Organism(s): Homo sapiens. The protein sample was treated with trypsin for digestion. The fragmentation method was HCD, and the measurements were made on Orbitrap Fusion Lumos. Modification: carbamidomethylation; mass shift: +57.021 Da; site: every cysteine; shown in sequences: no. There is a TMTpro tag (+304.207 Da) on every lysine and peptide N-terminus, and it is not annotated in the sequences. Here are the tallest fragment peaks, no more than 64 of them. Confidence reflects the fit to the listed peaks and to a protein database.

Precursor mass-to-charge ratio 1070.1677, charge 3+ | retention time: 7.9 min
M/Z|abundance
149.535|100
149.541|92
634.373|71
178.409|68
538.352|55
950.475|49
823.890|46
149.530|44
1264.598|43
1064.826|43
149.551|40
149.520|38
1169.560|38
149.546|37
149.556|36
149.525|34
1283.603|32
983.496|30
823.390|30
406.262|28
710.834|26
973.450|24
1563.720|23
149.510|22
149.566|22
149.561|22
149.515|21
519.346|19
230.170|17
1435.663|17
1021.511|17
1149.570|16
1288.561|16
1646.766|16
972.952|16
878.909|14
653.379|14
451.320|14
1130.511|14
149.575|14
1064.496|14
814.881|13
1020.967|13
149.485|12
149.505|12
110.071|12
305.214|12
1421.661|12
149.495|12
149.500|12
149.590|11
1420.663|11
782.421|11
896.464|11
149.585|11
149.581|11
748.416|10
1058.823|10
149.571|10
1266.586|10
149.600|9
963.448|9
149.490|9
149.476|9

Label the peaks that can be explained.
451.320 = y1 +K | 538.352 = y2 +S | 653.379 = y3 +D | 782.421 = y4 +E | 896.464 = y5 +N | 983.496 = y6 +S | 1169.560 = y8 +GE | 1283.603 = y9 +N | 1420.663 = y10 +H | 710.834 = y10 2+ | 823.390 = y12 2+ +PQ | 972.952 = y15 2+ +GNQ | 406.262 = b1 +T | 519.346 = b2 +L | 634.373 = b3 +N(deam) | 748.416 = b5 +GG | 950.475 = b7 +SD | 1021.511 = b8 +A | 1149.570 = b9 +Q | 1264.598 = b10 +D | 1435.663 = b12 +GN | 1563.720 = b13 +Q | 963.448 = b16 2+ +PQH | 1266.586 = y9-NH3 | 814.881 = y12-NH3 2+ | 878.909 = y13-NH3 2+ | 1064.496 = precursor-NH3 3+ | 110.071 = Imm-H | 305.214 = cleaved tag | 823.890 = y12 2+ isotope | 973.450 = y15 2+ isotope | 1064.826 = precursor-NH3 3+ isotope | 1421.661 = y10 isotope

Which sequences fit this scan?
TLN(deam)GGSDAQDGNQPQHNGESNEDSK
Estimated confidence: confident

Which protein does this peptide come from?
PC4 and SFRS1-interacting protein (PSIP1, O75475), residues 477 to 501.

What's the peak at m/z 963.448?
That peak, m/z 963.448, is b16 2+: the first 16 residues (TLNGGSDAQDGNQPQH), charge 2+.

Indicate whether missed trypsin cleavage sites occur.
No missed sites.

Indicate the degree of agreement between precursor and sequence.
That is an error of +0.5 ppm, since the calculated m/z is 1070.1672.